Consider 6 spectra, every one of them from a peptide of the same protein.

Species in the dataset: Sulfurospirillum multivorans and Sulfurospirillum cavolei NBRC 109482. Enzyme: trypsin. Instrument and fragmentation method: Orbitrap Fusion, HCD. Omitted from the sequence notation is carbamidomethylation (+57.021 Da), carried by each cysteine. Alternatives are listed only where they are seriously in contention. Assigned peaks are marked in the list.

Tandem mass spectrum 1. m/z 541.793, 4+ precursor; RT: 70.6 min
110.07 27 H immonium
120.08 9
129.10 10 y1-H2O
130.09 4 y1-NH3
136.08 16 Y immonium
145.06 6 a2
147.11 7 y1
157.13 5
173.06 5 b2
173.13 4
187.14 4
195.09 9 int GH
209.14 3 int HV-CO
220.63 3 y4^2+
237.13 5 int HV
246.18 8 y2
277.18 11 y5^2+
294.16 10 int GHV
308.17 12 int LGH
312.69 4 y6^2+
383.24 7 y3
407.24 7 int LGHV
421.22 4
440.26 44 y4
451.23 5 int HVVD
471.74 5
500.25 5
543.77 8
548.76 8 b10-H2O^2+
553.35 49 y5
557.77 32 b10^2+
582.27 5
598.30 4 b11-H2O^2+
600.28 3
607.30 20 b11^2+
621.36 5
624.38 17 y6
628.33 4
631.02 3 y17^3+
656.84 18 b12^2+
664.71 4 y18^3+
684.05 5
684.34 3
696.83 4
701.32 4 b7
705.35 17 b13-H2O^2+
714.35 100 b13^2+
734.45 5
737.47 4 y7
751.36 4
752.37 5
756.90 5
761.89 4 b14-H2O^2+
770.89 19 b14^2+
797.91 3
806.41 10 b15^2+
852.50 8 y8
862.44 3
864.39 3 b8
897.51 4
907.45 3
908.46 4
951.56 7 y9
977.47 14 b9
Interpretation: DGTGVRDYLHVVDLALGHVK
Match confidence: near certain

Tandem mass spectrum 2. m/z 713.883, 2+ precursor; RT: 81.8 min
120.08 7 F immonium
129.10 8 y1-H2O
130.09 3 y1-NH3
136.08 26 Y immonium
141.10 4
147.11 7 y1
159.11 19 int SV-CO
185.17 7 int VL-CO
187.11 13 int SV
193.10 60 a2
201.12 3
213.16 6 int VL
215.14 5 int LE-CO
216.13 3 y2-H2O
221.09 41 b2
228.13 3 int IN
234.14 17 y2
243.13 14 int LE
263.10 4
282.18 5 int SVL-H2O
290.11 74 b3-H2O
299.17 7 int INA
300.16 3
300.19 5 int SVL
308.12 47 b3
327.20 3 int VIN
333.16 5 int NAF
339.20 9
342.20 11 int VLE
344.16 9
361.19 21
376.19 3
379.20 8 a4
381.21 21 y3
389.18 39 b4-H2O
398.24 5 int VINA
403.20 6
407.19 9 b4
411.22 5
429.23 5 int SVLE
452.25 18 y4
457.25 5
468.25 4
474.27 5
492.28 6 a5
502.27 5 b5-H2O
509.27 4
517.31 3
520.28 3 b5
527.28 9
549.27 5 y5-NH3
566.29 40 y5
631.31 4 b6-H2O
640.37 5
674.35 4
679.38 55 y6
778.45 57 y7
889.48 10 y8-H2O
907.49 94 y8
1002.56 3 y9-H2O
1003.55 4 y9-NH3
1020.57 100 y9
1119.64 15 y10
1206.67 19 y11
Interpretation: GYSVLEVINAFSK
Match confidence: near certain

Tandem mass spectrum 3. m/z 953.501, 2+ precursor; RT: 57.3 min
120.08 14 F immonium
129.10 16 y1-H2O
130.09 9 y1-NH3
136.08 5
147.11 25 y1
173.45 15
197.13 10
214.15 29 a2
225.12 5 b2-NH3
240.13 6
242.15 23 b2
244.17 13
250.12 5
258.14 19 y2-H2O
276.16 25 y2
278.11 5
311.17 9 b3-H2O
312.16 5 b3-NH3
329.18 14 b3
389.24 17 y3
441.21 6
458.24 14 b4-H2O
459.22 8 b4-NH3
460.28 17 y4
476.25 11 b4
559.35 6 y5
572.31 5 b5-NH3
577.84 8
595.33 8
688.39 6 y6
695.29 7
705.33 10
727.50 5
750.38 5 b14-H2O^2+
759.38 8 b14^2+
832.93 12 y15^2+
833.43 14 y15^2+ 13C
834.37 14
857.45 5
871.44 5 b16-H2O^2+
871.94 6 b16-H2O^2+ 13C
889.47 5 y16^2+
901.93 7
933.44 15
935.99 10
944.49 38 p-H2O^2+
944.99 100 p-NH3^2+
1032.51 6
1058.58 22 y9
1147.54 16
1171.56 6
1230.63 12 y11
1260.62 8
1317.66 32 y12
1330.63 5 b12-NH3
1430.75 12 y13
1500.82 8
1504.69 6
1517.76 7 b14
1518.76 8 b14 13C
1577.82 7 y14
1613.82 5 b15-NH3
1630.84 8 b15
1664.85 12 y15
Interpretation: QLSFISGDVRDEVALEK
Match confidence: near certain

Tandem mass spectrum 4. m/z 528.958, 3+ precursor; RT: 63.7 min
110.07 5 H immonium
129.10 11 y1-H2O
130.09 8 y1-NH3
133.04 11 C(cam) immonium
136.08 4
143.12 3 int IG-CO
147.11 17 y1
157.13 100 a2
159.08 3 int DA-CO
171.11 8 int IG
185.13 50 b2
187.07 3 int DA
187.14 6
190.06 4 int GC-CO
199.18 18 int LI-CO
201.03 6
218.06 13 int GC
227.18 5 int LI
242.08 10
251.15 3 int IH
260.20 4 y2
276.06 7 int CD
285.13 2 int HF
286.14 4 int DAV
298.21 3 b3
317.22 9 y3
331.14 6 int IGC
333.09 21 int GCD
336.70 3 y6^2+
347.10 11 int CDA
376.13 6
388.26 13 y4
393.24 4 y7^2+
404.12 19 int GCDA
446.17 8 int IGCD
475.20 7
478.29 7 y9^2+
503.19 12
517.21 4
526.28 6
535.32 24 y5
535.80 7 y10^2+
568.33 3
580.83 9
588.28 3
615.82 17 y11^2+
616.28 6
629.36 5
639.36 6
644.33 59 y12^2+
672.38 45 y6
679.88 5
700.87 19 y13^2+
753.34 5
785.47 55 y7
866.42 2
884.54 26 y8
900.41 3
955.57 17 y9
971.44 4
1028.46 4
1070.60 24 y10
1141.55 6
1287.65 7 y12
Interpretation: ALIGCDAVIHFAGLK
Match confidence: near certain

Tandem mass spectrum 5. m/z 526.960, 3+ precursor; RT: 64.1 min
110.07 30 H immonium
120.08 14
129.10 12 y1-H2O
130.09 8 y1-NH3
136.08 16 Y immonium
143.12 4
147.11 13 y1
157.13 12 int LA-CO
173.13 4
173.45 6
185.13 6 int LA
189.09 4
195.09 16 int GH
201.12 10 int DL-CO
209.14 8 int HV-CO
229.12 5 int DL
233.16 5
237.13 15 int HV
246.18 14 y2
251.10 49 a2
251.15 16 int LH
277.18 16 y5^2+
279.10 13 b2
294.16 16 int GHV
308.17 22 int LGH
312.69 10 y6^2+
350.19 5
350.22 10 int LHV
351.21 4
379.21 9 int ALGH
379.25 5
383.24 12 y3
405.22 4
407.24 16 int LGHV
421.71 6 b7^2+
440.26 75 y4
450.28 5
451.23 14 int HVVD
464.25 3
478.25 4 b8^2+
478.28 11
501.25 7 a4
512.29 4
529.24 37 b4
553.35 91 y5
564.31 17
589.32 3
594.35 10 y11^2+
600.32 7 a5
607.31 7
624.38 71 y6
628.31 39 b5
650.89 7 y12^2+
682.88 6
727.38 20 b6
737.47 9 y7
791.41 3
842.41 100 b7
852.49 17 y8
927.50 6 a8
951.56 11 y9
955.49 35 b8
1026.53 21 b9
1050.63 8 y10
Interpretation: DYLHVVDLALGHVK
Match confidence: near certain

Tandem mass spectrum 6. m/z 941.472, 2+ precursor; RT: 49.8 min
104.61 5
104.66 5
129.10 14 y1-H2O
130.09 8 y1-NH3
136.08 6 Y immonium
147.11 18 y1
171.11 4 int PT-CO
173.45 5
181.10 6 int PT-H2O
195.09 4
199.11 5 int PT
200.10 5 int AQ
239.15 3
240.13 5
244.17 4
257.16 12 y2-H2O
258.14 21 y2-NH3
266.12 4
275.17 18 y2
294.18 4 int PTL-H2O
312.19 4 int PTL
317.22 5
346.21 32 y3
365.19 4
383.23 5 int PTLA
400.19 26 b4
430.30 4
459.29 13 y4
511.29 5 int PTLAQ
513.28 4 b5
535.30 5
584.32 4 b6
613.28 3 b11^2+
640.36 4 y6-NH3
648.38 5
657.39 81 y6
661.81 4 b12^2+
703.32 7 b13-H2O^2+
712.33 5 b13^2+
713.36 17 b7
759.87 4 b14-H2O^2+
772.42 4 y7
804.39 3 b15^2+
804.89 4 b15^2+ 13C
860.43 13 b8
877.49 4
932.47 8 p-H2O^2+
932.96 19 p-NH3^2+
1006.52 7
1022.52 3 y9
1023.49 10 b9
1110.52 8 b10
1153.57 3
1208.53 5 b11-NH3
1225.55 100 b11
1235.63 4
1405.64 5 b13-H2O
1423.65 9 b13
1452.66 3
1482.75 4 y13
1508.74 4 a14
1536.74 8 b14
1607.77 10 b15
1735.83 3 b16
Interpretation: RAGDIAEFYSDPTLAQK
Match confidence: near certain

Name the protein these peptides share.
UDP-glucose 4-epimerase (galE, A0AA86DYZ4, Sulfurospirillum multivorans).

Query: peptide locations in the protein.
QLSFISGDVRDEVALEK (51-67), ALIGCDAVIHFAGLK (68-82), DGTGVRDYLHVVDLALGHVK (223-242), DYLHVVDLALGHVK (229-242), GYSVLEVINAFSK (262-274), RAGDIAEFYSDPTLAQK (288-304).

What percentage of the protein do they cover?
Residue count: 82 covered of 334 total (25%).